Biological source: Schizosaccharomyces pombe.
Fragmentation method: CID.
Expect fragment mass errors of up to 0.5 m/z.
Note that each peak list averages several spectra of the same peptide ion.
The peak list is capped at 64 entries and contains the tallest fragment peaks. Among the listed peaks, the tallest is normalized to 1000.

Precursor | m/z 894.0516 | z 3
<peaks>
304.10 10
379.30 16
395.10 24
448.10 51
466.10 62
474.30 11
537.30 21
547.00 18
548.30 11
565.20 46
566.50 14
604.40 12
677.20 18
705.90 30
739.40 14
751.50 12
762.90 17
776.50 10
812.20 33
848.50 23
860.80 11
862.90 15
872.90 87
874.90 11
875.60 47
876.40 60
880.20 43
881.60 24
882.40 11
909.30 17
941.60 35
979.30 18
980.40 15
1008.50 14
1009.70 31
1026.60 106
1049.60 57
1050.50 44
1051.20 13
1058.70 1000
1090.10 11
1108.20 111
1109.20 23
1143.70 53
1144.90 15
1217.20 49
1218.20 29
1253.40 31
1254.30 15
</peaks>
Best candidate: SC[Carbamidomethyl]FAVPHNESSEQVEVEM[Oxidation]EYHR, 0.99
Modifications: carbamidomethylation on C2 and oxidation on M18
Calculated monoisotopic mass: 2679.1330 Da
Explained intensity: 63%
Backbone bonds with an ion: 7 of 21
Source protein: Eukaryotic translation initiation factor 3 subunit F (eif3f, O43060)
Organism: Schizosaccharomyces pombe
Residues the ladder does not order: S1-C2, P6-H7, N8-V16, E17-H21
Fragment assignments:
1058.70 → y17++
1108.20 → y18++
466.10 → b4+
1143.70 → y19++
448.10 → b4-H2O+
1217.20 → y20++
565.20 → b5+
880.20 → y6+
941.60 → y15++
1253.40 → b21++
705.90 → y17+++
395.10 → b3+